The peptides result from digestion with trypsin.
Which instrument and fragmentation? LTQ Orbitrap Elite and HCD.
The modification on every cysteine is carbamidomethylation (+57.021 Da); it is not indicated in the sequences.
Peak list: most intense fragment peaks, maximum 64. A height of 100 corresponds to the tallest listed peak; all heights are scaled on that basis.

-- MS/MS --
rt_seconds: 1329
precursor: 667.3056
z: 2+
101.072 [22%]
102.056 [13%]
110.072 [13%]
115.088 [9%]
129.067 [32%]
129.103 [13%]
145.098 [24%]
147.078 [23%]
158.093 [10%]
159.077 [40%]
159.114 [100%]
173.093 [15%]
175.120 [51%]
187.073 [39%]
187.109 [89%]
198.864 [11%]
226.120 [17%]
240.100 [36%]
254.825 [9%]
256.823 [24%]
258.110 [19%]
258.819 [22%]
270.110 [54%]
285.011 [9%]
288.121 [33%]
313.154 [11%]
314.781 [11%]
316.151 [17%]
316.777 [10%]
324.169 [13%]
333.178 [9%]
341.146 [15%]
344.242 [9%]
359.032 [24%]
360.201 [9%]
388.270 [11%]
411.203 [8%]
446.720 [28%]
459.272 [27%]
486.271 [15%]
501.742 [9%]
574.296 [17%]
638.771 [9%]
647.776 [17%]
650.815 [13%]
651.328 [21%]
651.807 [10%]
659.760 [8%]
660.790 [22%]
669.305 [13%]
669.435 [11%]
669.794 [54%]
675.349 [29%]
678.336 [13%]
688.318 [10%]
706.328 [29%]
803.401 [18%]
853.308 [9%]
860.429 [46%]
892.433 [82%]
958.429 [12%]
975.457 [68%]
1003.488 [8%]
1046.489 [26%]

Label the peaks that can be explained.
175.120 [y1 +R], 360.201 [y3 +NA], 459.272 [y4 +V], 574.296 [y5 +D], 675.349 [y6 +T], 803.401 [y7 +Q], 860.429 [y8 +G], 975.457 [y9 +D], 1046.489 [y10 +A], 187.073 [b2 +DA], 288.121 [b3 +T], 158.093 [y1-NH3], 958.429 [y9-NH3], 270.110 [b3-H2O], 341.146 [b4-H2O], 159.077 [a2], 316.151 [int(TDV)], 101.072 [Q immonium]

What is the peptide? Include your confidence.
#1 DATADGQTDVNAR, probability 99%

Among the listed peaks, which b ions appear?
b2 and b3.

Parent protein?
Ras-related protein RSR1 (RSR1, P52498), residues 215 to 227.